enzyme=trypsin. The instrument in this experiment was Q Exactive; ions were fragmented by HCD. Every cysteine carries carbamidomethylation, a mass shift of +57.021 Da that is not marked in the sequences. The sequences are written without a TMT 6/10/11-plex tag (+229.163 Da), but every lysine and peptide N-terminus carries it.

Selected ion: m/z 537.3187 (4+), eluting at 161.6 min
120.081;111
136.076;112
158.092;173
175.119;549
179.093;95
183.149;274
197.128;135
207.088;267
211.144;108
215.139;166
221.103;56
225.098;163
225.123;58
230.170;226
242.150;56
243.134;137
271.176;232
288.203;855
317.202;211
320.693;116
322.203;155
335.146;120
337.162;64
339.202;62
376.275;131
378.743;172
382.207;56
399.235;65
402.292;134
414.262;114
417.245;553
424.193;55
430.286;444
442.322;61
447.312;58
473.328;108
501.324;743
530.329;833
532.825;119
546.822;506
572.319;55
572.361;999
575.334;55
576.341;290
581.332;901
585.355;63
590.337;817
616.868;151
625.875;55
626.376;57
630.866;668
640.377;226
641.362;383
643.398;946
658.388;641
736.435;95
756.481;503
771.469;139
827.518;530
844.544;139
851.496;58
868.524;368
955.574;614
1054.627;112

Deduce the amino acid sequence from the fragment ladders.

The neutral mass is 2145.246 Da for the 4+ precursor at m/z 537.3187.

From a start of water plus a proton (19.018), the y ions read from the C-terminal end:
y1 175.119: +156.101 = R
y2 288.203: +113.084 = L/I
y3 417.245: +129.042 = E
y4 530.329: +113.084 = L/I
y5 658.388: +128.059 = Q
y6 771.469: +113.081 = L/I
y7 868.524: +97.055 = P
y9 1054.627: +186.103 = a gap consistent with S + V
From the end of the y ladder to the whole peptide (MH+): 1091.63 = an unassigned stretch

The b series goes from the N-terminus, and its starting value is a proton (1.007):
b1 317.202: +316.195 = S with the terminal +229.16
b2 430.286: +113.084 = L/I
b3 501.324: +71.038 = A
b4 572.361: +71.037 = A
b5 643.398: +71.037 = A
b6 756.481: +113.083 = L/I
b7 827.518: +71.037 = A
b8 955.574: +128.056 = Q

Joining the ladders at b 955.574 and y 1054.627: 137.06 = H

Putting the steps together: SLAAALAQH<186.103>PLQLELR. This is not a full sequence. L = Leu or Ile.

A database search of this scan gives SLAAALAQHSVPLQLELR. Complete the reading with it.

The gap of 186.103 is SV, calculated 186.100.
Whole peptide: calculated 2145.247 Da, measured 2145.246.

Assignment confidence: firm
Matched peaks:
* 158.092 = y1-NH3
* 175.119 = y1
* 183.149 = internal PL-CO
* 197.128 = internal VP
* 207.088 = internal HS-H2O
* 211.144 = internal PL
* 215.139 = internal LE-CO
* 225.098 = internal HS
* 225.123 = internal LE-H2O
* 230.170 = intact tag
* 242.150 = internal LQ
* 243.134 = internal LE
* 271.176 = y2-NH3
* 288.203 = y2
* 317.202 = b1
* 320.693 = y5-H2O²⁺
* 337.162 = internal AQH
* 339.202 = internal PLQ
* 399.235 = y3-H2O
* 402.292 = a2
* 417.245 = y3
* 424.193 = internal AQHS
* 430.286 = b2
* 473.328 = a3
* 501.324 = b3
* 530.329 = y4
* 546.822 = b9²⁺
* 572.361 = b4
* 581.332 = b10-H2O²⁺
* 590.337 = b10²⁺
* 630.866 = b11-H2O²⁺
* 640.377 = y5-H2O
* 641.362 = y5-NH3
* 643.398 = b5
* 658.388 = y5
* 756.481 = b6
* 771.469 = y6
* 827.518 = b7
* 851.496 = y7-NH3
* 868.524 = y7
* 955.574 = b8
* 1054.627 = y9